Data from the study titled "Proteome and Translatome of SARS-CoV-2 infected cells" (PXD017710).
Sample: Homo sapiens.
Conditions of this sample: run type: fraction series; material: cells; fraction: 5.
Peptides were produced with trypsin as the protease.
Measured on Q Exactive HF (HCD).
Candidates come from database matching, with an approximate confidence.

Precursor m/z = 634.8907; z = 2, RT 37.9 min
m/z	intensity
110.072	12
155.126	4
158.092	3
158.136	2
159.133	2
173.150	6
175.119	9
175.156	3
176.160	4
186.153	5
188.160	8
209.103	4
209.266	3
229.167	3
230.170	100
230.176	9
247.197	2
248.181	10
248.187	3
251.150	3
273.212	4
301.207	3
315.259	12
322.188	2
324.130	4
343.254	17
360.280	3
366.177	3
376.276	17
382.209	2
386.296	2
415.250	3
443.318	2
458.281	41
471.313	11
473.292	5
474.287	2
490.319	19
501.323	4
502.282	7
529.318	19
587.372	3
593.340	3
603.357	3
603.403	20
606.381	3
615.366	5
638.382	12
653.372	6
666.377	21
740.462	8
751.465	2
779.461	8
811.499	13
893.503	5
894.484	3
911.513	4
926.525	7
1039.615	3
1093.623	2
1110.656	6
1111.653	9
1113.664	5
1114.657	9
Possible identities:
1. (tmt)-IDAHLNK(tmt)	99%
Modified residues: a TMT 6/10/11-plex tag on the N-terminus and a TMT 6/10/11-plex tag on K7
Theoretical neutral mass: 1267.7654 Da
Mass error: +1.1 ppm
Matched intensity: 66%
Bonds covered: 6 of 6
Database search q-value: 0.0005
From protein: Ubiquitin-like modifier-activating enzyme 6 (UBA6, A0AVT1)
Residues: 538-544
Organism: Homo sapiens
Measured neutral mass: 1267.767 Da
Stretches of unproven order: none
Matched peaks:
110.07  imm H
209.10  internal AH
230.17  whole tag
251.15  internal HL
315.26  a1+
322.19  internal AHL
324.13  internal DAH
343.25  b1+
376.28  y1+
458.28  b2+
473.29  y2-NH3+
490.32  y2+
501.32  a3+
529.32  b3+
603.40  y3+
638.38  a4+
666.38  b4+
740.46  y4+
751.47  a5+
779.46  b5+
811.50  y5+
893.50  b6+
926.53  y6+